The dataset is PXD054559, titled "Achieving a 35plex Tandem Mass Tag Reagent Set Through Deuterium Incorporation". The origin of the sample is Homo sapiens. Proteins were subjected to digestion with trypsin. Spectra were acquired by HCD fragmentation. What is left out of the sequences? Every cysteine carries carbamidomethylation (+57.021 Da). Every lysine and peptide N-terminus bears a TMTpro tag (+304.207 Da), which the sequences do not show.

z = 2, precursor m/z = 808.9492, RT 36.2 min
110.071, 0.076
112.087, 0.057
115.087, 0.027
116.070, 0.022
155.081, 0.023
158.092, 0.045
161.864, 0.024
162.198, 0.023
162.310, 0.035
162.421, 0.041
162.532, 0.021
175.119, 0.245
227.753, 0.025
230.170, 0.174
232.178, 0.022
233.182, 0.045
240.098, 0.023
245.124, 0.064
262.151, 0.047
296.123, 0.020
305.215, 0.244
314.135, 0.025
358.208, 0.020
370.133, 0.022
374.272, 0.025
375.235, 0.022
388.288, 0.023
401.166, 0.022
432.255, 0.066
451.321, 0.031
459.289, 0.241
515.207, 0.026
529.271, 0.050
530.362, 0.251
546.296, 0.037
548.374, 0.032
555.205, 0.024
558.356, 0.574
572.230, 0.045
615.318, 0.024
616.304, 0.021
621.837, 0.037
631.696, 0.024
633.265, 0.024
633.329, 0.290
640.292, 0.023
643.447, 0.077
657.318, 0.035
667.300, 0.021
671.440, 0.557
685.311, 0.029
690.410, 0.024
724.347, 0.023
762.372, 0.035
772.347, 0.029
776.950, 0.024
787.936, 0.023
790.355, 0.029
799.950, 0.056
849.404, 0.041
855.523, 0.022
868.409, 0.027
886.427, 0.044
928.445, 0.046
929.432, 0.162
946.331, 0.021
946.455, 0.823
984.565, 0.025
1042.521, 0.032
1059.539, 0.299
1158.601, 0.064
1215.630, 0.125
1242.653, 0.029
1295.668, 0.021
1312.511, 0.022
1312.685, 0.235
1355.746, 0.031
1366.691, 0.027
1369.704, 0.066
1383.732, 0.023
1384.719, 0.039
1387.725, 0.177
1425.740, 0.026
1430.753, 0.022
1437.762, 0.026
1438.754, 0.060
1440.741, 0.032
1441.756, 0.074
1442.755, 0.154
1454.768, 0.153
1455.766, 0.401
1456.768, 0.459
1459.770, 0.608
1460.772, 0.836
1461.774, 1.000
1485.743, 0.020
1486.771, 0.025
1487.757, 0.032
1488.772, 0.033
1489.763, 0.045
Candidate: PGVIPSESNGLSR
How sure: secure, 99%
Close rivals: none found
Monoisotopic mass: 1615.8854 Da; Mass error: -1.0 ppm; Intensity explained: 46%; Backbone bonds with an ion: 12 of 12; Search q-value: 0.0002; Protein match: Ubiquitin carboxyl-terminal hydrolase 1 (USP1, O94782); Taxon: Homo sapiens; Measured neutral mass: 1615.884 Da; Residues whose order the peaks leave open: none
Peak identities:
ion	m/z
y1	175.119
y2	262.151
y3	375.235
y4	432.255
y5	546.296
y6	633.329
y7	762.372
y8	849.404
y9	946.455
y10	1059.539
y11	1158.601
y12	1215.630
b2	459.289
b3	558.356
b4	671.440
b6	855.523
b7	984.565
b10	1242.653
b11	1355.746
y1-NH3	158.092
y2-NH3	245.124
y3-NH3	358.208
y5-NH3	529.271
y6-H2O	615.318
y6-NH3	616.304
y9-H2O	928.445
y9-NH3	929.432
y10-NH3	1042.521
b12-NH3	1425.740
a1	374.272
a3	530.362
a4	643.447
prec-H2O^2	799.950
int(PSE-H2O)	296.123
int(PSE)	314.135
int(PSES)	401.166
int(PSESN)	515.207
int(PSESNG)	572.230
immonium R-NH3	112.087
cleaved tag	305.215